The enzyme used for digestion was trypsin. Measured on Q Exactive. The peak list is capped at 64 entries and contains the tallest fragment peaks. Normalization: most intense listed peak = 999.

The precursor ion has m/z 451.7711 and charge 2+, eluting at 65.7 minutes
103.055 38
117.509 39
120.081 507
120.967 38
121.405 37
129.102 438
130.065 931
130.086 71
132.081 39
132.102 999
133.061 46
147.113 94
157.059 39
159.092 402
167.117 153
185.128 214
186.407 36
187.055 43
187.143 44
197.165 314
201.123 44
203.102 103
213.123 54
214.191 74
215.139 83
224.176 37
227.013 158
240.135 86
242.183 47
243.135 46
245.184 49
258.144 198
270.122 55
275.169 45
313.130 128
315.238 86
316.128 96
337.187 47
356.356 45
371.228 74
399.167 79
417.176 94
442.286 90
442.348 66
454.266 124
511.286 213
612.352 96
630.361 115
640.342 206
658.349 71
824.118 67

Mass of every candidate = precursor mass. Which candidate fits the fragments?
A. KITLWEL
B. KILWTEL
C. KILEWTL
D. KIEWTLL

(D)
Match counts for b and y ions: 2 for A, 2 for B, 2 for C and 5 for D.

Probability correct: 90%
Fragment ions:
- y(1), 132.102
- Imm-W, 159.092
- a(2), 214.191
- b(2)-H2O, 224.176
- b(2), 242.183
- y(2), 245.184
- b(3), 371.228
- internal EWT, 417.176
- b(5)-H2O, 640.342
- b(5), 658.349